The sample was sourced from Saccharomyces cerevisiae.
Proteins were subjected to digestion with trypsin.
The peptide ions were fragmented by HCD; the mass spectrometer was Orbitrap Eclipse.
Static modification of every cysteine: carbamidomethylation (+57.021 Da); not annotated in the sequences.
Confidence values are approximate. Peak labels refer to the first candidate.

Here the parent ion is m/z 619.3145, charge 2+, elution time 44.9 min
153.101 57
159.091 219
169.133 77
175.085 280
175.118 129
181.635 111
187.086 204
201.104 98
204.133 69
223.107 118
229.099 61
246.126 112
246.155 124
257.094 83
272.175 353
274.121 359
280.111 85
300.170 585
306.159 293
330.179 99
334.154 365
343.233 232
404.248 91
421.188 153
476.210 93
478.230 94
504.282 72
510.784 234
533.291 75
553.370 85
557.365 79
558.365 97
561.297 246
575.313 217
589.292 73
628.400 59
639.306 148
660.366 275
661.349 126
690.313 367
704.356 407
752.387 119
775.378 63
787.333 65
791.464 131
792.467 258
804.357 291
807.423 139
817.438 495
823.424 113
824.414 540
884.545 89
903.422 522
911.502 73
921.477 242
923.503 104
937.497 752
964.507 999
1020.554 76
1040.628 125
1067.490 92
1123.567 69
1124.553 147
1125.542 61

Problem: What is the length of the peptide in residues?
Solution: Number of residues: 10.

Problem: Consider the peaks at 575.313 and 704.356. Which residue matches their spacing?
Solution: The separation is 129.043, consistent with glutamate (E) at residue mass 129.043.

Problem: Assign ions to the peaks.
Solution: 175.118 is y1 +R; 575.313 is y5; 704.356 is y6 +E; 817.438 is y7 +I; 964.507 is y8 +F; 274.121 is b2 +LC; 421.188 is b3 +F; 246.126 is a2

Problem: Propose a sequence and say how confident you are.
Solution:
1) LCFIEASLER | 0.99
Likely also present: LWIYQESLGK (2+, m/z 618.83): 204.133 is y2; 300.170 is b2; 404.248 is y4; 533.291 is y5; 661.349 is y6; 824.414 is y7; 937.497 is y8; 1123.567 is y9